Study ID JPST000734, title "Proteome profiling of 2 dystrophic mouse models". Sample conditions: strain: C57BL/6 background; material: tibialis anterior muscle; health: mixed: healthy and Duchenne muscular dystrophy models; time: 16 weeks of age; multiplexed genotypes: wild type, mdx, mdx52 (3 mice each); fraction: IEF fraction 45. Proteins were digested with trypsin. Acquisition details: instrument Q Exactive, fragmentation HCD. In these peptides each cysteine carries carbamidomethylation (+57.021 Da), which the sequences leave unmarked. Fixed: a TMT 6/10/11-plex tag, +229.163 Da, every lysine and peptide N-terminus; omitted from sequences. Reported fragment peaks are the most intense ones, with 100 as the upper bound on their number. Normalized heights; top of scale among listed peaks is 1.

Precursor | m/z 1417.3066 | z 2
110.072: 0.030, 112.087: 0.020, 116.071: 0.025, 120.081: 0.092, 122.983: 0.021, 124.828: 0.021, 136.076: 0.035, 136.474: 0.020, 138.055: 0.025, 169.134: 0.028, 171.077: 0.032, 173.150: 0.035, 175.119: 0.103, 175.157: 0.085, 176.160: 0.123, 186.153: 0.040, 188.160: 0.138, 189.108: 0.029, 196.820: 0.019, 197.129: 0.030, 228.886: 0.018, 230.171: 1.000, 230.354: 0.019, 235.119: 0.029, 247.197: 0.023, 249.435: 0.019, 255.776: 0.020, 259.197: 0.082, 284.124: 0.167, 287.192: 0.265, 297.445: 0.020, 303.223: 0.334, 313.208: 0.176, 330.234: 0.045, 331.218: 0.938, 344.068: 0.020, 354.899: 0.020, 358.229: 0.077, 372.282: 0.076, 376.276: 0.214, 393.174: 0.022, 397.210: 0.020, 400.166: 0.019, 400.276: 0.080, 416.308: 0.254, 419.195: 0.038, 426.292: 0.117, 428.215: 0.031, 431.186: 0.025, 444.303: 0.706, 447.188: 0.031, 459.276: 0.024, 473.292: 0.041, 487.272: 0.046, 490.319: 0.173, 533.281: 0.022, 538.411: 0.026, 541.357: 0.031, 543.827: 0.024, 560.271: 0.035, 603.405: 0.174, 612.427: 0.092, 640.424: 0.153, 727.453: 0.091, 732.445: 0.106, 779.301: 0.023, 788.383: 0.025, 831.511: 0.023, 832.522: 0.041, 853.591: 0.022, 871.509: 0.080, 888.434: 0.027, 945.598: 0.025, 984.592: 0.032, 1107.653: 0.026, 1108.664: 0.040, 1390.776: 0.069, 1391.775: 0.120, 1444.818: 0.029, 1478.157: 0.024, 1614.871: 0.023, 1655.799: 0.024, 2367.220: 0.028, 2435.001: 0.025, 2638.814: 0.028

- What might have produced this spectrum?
  TIPVSSGITSSALPADYLVEINK
Probability: 99%

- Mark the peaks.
  136.076 imm. Y, 169.134 internal PV-28, 197.129 internal PV, 230.171 cleaved tag, 284.124 internal PAD, 303.223 a1, 331.218 b1, 376.276 y1, 397.210 internal LPAD, 416.308 a2, 426.292 b2-18, 428.215 internal PVSSG, 444.303 b2, 447.188 internal PADY, 473.292 y2-17, 490.319 y2, 541.357 b3, 560.271 internal PADYL, 603.405 y3, 612.427 a4, 640.424 b4, 727.453 b5, 732.445 y4, 831.511 y5, 871.509 b7, 984.592 b8, 1107.653 y7, 1390.776 y10

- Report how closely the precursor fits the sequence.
  Error +3.4 ppm vs. calculated m/z 1417.3018.

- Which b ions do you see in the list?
  b1, b2, b3, b4, b5, b7 and b8.

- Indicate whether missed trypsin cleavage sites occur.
  None.

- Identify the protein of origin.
  Utrophin (Utrn, E9Q6R7), residues 1856 to 1878.